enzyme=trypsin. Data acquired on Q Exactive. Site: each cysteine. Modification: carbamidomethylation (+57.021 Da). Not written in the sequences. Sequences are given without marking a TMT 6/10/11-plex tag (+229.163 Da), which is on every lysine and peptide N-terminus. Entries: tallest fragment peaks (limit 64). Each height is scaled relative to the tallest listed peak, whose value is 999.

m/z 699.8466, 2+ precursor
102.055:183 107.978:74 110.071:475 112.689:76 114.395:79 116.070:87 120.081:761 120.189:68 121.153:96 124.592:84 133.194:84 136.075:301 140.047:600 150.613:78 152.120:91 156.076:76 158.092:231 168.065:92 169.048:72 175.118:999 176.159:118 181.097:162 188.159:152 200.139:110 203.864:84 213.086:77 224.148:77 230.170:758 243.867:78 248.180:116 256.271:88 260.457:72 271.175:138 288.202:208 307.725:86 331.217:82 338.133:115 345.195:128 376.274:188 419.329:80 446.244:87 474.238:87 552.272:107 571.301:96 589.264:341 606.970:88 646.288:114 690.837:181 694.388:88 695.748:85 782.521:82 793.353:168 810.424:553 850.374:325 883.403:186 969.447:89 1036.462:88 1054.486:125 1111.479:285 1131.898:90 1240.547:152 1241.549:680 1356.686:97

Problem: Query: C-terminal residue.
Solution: R, that is, arginine.

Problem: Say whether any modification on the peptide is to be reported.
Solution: Yes. To be listed: deamidation on N3.

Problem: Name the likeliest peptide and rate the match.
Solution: DEN[+0.9840]GFGFNIR [99%]

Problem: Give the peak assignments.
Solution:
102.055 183 imm E
107.978 74 unknown
110.071 475 unknown
112.689 76 unknown
114.395 79 unknown
116.070 87 unknown
120.081 761 imm F
120.189 68 unknown
121.153 96 unknown
124.592 84 unknown
133.194 84 unknown
136.075 301 unknown
140.047 600 unknown
150.613 78 unknown
152.120 91 unknown
156.076 76 unknown
158.092 231 y1-NH3
168.065 92 unknown
169.048 72 unknown
175.118 999 y1
176.159 118 unknown
181.097 162 unknown
188.159 152 unknown
200.139 110 unknown
203.864 84 unknown
213.086 77 unknown
224.148 77 unknown
230.170 758 tag ion
243.867 78 unknown
248.180 116 unknown
256.271 88 unknown
260.457 72 unknown
271.175 138 y2-NH3
288.202 208 y2
307.725 86 unknown
331.217 82 unknown
338.133 115 unknown
345.195 128 b1
376.274 188 unknown
419.329 80 unknown
446.244 87 a2
474.238 87 b2
552.272 107 unknown
571.301 96 unknown
589.264 341 b3
606.970 88 unknown
646.288 114 b4
690.837 181 precursor-H2O^2
694.388 88 unknown
695.748 85 unknown
782.521 82 unknown
793.353 168 b5
810.424 553 y7
850.374 325 b6
883.403 186 unknown
969.447 89 unknown
1036.462 88 unknown
1054.486 125 y9
1111.479 285 b8
1131.898 90 unknown
1240.547 152 unknown
1241.549 680 unknown
1356.686 97 unknown